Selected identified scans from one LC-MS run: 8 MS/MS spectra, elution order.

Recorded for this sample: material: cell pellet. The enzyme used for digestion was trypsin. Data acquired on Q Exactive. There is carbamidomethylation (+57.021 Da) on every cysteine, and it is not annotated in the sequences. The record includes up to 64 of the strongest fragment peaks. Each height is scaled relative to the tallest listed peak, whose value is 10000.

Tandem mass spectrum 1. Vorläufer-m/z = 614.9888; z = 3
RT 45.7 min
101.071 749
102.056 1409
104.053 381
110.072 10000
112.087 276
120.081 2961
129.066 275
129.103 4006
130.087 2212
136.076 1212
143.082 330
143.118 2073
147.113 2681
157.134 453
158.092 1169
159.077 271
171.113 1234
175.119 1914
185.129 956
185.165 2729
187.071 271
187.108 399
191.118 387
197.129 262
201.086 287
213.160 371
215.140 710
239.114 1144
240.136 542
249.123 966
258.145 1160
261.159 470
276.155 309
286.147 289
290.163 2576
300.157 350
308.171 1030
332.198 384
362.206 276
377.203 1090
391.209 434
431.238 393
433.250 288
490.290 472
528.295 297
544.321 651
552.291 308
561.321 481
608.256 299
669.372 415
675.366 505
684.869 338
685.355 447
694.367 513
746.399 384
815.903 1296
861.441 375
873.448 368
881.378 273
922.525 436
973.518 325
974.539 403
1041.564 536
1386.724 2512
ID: VLEDQREINAMIQQR (prob. 0.99)
Formula: C76H131N25O26S
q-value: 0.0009
Fragment matches:
101.071 749 "immonium Q"
102.056 1409 "immonium E"
104.053 381 "immonium M"
110.072 10000 "?"
112.087 276 "immonium R-NH3"
120.081 2961 "?"
129.066 275 "?"
129.103 4006 "?"
130.087 2212 "?"
136.076 1212 "?"
143.082 330 "?"
143.118 2073 "?"
147.113 2681 "?"
157.134 453 "?"
158.092 1169 "y1-NH3"
159.077 271 "?"
171.113 1234 "?"
175.119 1914 "y1"
185.129 956 "?"
185.165 2729 "a2"
187.071 271 "?"
187.108 399 "?"
191.118 387 "?"
197.129 262 "?"
201.086 287 "?"
213.160 371 "b2"
215.140 710 "?"
239.114 1144 "?"
240.136 542 "?"
249.123 966 "?"
258.145 1160 "?"
261.159 470 "?"
276.155 309 "?"
286.147 289 "?"
290.163 2576 "?"
300.157 350 "?"
308.171 1030 "?"
332.198 384 "?"
362.206 276 "?"
377.203 1090 "?"
391.209 434 "?"
431.238 393 "y3"
433.250 288 "?"
490.290 472 "?"
528.295 297 "?"
544.321 651 "y4"
552.291 308 "?"
561.321 481 "?"
608.256 299 "?"
669.372 415 "?"
675.366 505 "y5"
684.869 338 "y11-H2O²⁺"
685.355 447 "y11-NH3²⁺"
694.367 513 "?"
746.399 384 "y6"
815.903 1296 "y13²⁺"
861.441 375 "?"
873.448 368 "?"
881.378 273 "?"
922.525 436 "?"
973.518 325 "y8"
974.539 403 "?"
1041.564 536 "?"
1386.724 2512 "y11"
Likely also present: GLHTFIALTEK (2+), giving y1 147.113, b2 171.113, y2 276.155, b3 308.171, y3 377.203, y4 490.290, y5 561.321, b6 669.372, y8 922.525

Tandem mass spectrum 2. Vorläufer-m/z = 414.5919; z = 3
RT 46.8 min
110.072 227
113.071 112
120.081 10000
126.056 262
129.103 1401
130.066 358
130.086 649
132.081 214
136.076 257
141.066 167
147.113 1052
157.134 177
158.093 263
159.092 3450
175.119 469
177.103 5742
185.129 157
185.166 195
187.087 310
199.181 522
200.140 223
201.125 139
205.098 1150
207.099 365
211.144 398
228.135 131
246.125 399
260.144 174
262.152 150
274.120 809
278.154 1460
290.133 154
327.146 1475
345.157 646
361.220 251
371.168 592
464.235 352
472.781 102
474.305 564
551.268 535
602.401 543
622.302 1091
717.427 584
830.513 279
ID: IIANLDKLVSR (prob. 0.90)
Formula: C55H100N16O16
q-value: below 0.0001
Fragment matches:
110.072 227 "?"
113.071 112 "?"
120.081 10000 "?"
126.056 262 "?"
129.103 1401 "?"
130.066 358 "?"
130.086 649 "?"
132.081 214 "?"
136.076 257 "?"
141.066 167 "?"
147.113 1052 "?"
157.134 177 "?"
158.093 263 "y1-NH3"
159.092 3450 "?"
175.119 469 "y1"
177.103 5742 "?"
185.129 157 "?"
185.166 195 "?"
187.087 310 "?"
199.181 522 "a2"
200.140 223 "?"
201.125 139 "?"
205.098 1150 "?"
207.099 365 "?"
211.144 398 "?"
228.135 131 "?"
246.125 399 "?"
260.144 174 "?"
262.152 150 "y2"
274.120 809 "?"
278.154 1460 "?"
290.133 154 "?"
327.146 1475 "?"
345.157 646 "?"
361.220 251 "y3"
371.168 592 "?"
464.235 352 "?"
472.781 102 "y8²⁺"
474.305 564 "y4"
551.268 535 "?"
602.401 543 "y5"
622.302 1091 "?"
717.427 584 "y6"
830.513 279 "y7"

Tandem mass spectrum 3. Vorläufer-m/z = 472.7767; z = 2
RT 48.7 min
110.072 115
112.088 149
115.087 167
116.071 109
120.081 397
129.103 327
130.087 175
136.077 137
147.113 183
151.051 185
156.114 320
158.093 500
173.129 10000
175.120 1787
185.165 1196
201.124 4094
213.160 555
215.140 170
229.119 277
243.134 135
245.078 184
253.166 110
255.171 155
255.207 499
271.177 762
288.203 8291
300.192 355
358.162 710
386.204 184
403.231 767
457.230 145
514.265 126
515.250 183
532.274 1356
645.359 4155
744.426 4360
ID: SLVLEDLR (prob. 0.99)
Formula: C41H73N11O14
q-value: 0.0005
Fragment matches:
110.072 115 "?"
112.088 149 "immonium R-NH3"
115.087 167 "?"
116.071 109 "?"
120.081 397 "?"
129.103 327 "?"
130.087 175 "?"
136.077 137 "?"
147.113 183 "?"
151.051 185 "?"
156.114 320 "?"
158.093 500 "y1-NH3"
173.129 10000 "a2"
175.120 1787 "y1"
185.165 1196 "int. LV-CO"
201.124 4094 "b2"
213.160 555 "int. LV"
215.140 170 "int. LE-CO"
229.119 277 "int. DL"
243.134 135 "int. LE"
245.078 184 "int. ED"
253.166 110 "?"
255.171 155 "?"
255.207 499 "?"
271.177 762 "y2-NH3"
288.203 8291 "y2"
300.192 355 "b3"
358.162 710 "int. LED"
386.204 184 "y3-NH3"
403.231 767 "y3"
457.230 145 "int. VLED"
514.265 126 "y4-H2O"
515.250 183 "y4-NH3"
532.274 1356 "y4"
645.359 4155 "y5"
744.426 4360 "y6"

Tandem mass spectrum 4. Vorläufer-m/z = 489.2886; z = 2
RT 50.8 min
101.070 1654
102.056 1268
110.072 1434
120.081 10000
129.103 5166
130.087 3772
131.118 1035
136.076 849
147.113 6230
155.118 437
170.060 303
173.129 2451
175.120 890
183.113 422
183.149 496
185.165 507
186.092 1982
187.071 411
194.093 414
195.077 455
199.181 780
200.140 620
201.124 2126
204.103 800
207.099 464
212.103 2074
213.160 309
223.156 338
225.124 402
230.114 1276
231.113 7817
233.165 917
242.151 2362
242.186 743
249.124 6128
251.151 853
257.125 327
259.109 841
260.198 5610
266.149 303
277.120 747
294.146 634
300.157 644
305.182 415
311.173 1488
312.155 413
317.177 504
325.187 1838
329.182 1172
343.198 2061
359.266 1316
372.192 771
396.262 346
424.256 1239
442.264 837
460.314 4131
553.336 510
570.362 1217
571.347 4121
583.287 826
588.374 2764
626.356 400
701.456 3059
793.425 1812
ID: EFLQTVLK (prob. 0.99)
Formula: C46H76N10O13
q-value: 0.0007
Fragment matches:
101.070 1654 "immonium Q"
102.056 1268 "a1"
110.072 1434 "?"
120.081 10000 "immonium F"
129.103 5166 "y1-H2O"
130.087 3772 "y1-NH3"
131.118 1035 "?"
136.076 849 "?"
147.113 6230 "y1"
155.118 437 "?"
170.060 303 "?"
173.129 2451 "int. TV-CO"
175.120 890 "?"
183.113 422 "int. TV-H2O"
183.149 496 "?"
185.165 507 "int. VL-CO"
186.092 1982 "?"
187.071 411 "?"
194.093 414 "?"
195.077 455 "?"
199.181 780 "?"
200.140 620 "?"
201.124 2126 "int. TV"
204.103 800 "?"
207.099 464 "?"
212.103 2074 "int. QT-H2O"
213.160 309 "int. VL"
223.156 338 "?"
225.124 402 "?"
230.114 1276 "int. QT"
231.113 7817 "?"
233.165 917 "?"
242.151 2362 "int. LQ"
242.186 743 "y2-H2O"
249.124 6128 "a2"
251.151 853 "?"
257.125 327 "?"
259.109 841 "b2-H2O"
260.198 5610 "y2"
266.149 303 "?"
277.120 747 "b2"
294.146 634 "?"
300.157 644 "?"
305.182 415 "?"
311.173 1488 "int. QTV-H2O"
312.155 413 "?"
317.177 504 "?"
325.187 1838 "int. LQT-H2O"
329.182 1172 "int. QTV"
343.198 2061 "int. LQT"
359.266 1316 "y3"
372.192 771 "b3-H2O"
396.262 346 "?"
424.256 1239 "?"
442.264 837 "int. LQTV"
460.314 4131 "y4"
553.336 510 "?"
570.362 1217 "y5-H2O"
571.347 4121 "y5-NH3"
583.287 826 "?"
588.374 2764 "y5"
626.356 400 "?"
701.456 3059 "y6"
793.425 1812 "?"

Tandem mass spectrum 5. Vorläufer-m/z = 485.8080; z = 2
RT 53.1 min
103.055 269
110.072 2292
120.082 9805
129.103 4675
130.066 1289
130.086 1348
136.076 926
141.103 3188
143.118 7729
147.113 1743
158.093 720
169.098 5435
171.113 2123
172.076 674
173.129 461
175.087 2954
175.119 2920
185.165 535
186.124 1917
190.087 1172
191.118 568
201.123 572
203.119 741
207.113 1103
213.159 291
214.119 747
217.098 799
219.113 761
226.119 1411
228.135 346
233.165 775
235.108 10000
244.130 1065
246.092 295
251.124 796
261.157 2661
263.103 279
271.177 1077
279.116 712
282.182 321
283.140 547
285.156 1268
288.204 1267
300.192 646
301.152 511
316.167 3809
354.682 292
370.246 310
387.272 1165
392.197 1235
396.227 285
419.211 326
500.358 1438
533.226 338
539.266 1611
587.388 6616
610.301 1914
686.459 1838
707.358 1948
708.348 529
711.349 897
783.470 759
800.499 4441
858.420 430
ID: GINVSLVLR (prob. 0.99)
Formula: C43H79N13O12
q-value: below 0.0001
Fragment matches:
103.055 269 "?"
110.072 2292 "?"
120.082 9805 "?"
129.103 4675 "?"
130.066 1289 "?"
130.086 1348 "?"
136.076 926 "?"
141.103 3188 "?"
143.118 7729 "a2"
147.113 1743 "?"
158.093 720 "y1-NH3"
169.098 5435 "?"
171.113 2123 "b2"
172.076 674 "?"
173.129 461 "?"
175.087 2954 "?"
175.119 2920 "y1"
185.165 535 "?"
186.124 1917 "?"
190.087 1172 "?"
191.118 568 "?"
201.123 572 "?"
203.119 741 "?"
207.113 1103 "?"
213.159 291 "?"
214.119 747 "?"
217.098 799 "?"
219.113 761 "?"
226.119 1411 "?"
228.135 346 "?"
233.165 775 "?"
235.108 10000 "?"
244.130 1065 "?"
246.092 295 "?"
251.124 796 "?"
261.157 2661 "?"
263.103 279 "?"
271.177 1077 "y2-NH3"
279.116 712 "?"
282.182 321 "int. VSL-H2O"
283.140 547 "int. NVS-H2O"
285.156 1268 "b3"
288.204 1267 "y2"
300.192 646 "int. VSL"
301.152 511 "int. NVS"
316.167 3809 "?"
354.682 292 "?"
370.246 310 "y3-NH3"
387.272 1165 "y3"
392.197 1235 "?"
396.227 285 "?"
419.211 326 "?"
500.358 1438 "y4"
533.226 338 "?"
539.266 1611 "?"
587.388 6616 "y5"
610.301 1914 "?"
686.459 1838 "y6"
707.358 1948 "?"
708.348 529 "?"
711.349 897 "?"
783.470 759 "y7-NH3"
800.499 4441 "y7"
858.420 430 "?"
Likely also present: DFPAFMNK (2+), giving y1 147.113, y2 261.157, b2 263.103, y3 392.197, y4 539.266, y5 610.301, y6 707.358

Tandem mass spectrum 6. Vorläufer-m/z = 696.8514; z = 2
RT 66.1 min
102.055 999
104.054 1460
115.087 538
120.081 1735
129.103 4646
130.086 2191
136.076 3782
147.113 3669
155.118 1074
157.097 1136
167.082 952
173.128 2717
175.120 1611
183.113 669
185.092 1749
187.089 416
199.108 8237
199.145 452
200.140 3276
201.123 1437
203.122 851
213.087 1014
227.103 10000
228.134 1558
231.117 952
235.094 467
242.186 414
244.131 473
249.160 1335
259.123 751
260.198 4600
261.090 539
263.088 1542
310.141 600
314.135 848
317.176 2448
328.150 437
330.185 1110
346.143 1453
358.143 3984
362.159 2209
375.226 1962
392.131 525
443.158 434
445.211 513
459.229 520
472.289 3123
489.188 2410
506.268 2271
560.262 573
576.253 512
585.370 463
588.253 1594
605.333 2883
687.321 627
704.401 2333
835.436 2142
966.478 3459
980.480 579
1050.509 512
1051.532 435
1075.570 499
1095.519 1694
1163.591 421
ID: LSPEMMVVMDLK (prob. 0.99)
Formula: C60H105N13O18S3
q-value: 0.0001
Fragment matches:
102.055 999 "immonium E"
104.054 1460 "immonium M"
115.087 538 "?"
120.081 1735 "?"
129.103 4646 "y1-H2O"
130.086 2191 "y1-NH3"
136.076 3782 "?"
147.113 3669 "y1"
155.118 1074 "?"
157.097 1136 "?"
167.082 952 "?"
173.128 2717 "a2"
175.120 1611 "?"
183.113 669 "b2-H2O"
185.092 1749 "?"
187.089 416 "?"
199.108 8237 "?"
199.145 452 "?"
200.140 3276 "?"
201.123 1437 "b2"
203.122 851 "?"
213.087 1014 "?"
227.103 10000 "?"
228.134 1558 "?"
231.117 952 "?"
235.094 467 "?"
242.186 414 "y2-H2O"
244.131 473 "?"
249.160 1335 "?"
259.123 751 "?"
260.198 4600 "y2"
261.090 539 "?"
263.088 1542 "?"
310.141 600 "?"
314.135 848 "int. SPE"
317.176 2448 "?"
328.150 437 "?"
330.185 1110 "int. MVV"
346.143 1453 "int. VMD"
358.143 3984 "int. PEM"
362.159 2209 "int. MMV"
375.226 1962 "y3"
392.131 525 "int. EMM"
443.158 434 "?"
445.211 513 "int. VVMD"
459.229 520 "int. VMDL"
472.289 3123 "?"
489.188 2410 "?"
506.268 2271 "y4"
560.262 573 "?"
576.253 512 "?"
585.370 463 "?"
588.253 1594 "int. PEMMV"
605.333 2883 "y5"
687.321 627 "int. PEMMVV"
704.401 2333 "y6"
835.436 2142 "y7"
966.478 3459 "y8"
980.480 579 "?"
1050.509 512 "?"
1051.532 435 "?"
1075.570 499 "?"
1095.519 1694 "y9"
1163.591 421 "?"

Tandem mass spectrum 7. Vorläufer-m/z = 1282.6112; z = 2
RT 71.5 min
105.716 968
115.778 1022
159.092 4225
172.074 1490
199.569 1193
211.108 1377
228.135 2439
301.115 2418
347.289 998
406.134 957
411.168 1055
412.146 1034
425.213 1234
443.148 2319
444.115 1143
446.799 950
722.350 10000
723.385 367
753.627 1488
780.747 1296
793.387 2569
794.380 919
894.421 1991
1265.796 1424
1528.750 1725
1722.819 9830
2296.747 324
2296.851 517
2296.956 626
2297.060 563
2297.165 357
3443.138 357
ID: VQNGEWQPVEDFLQTAPAEYSR (prob. 0.90)
Formula: C114H166N30O38
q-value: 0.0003
Fragment matches:
105.716 968 "?"
115.778 1022 "?"
159.092 4225 "immonium W"
172.074 1490 "int. NG"
199.569 1193 "?"
211.108 1377 "b2-NH3"
228.135 2439 "b2"
301.115 2418 "int. NGE"
347.289 998 "?"
406.134 957 "?"
411.168 1055 "?"
412.146 1034 "?"
425.213 1234 "y3"
443.148 2319 "?"
444.115 1143 "?"
446.799 950 "?"
722.350 10000 "y6"
723.385 367 "?"
753.627 1488 "?"
780.747 1296 "?"
793.387 2569 "y7"
794.380 919 "?"
894.421 1991 "y8"
1265.796 1424 "?"
1528.750 1725 "?"
1722.819 9830 "y15"
2296.747 324 "?"
2296.851 517 "?"
2296.956 626 "?"
2297.060 563 "?"
2297.165 357 "?"
3443.138 357 "?"

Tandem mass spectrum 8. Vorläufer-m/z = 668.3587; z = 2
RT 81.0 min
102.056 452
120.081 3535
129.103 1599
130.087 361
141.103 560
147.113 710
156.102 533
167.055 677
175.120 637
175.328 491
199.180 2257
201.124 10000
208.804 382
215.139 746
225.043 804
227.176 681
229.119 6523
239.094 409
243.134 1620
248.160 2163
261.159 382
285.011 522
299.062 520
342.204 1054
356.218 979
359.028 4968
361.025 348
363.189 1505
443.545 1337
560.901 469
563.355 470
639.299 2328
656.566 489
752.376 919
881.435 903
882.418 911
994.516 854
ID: DILLEIFEDTK (prob. 0.99)
Formula: C61H98N12O21
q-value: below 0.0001
Fragment matches:
102.056 452 "immonium E"
120.081 3535 "immonium F"
129.103 1599 "y1-H2O"
130.087 361 "y1-NH3"
141.103 560 "?"
147.113 710 "y1"
156.102 533 "?"
167.055 677 "?"
175.120 637 "?"
175.328 491 "?"
199.180 2257 "int. IL-CO"
201.124 10000 "a2"
208.804 382 "?"
215.139 746 "int. LE-CO"
225.043 804 "?"
227.176 681 "int. IL"
229.119 6523 "b2"
239.094 409 "?"
243.134 1620 "int. LE"
248.160 2163 "y2"
261.159 382 "int. IF"
285.011 522 "?"
299.062 520 "?"
342.204 1054 "b3"
356.218 979 "int. LLE"
359.028 4968 "?"
361.025 348 "?"
363.189 1505 "y3"
443.545 1337 "?"
560.901 469 "?"
563.355 470 "?"
639.299 2328 "y5"
656.566 489 "?"
752.376 919 "y6"
881.435 903 "y7"
882.418 911 "?"
994.516 854 "y8"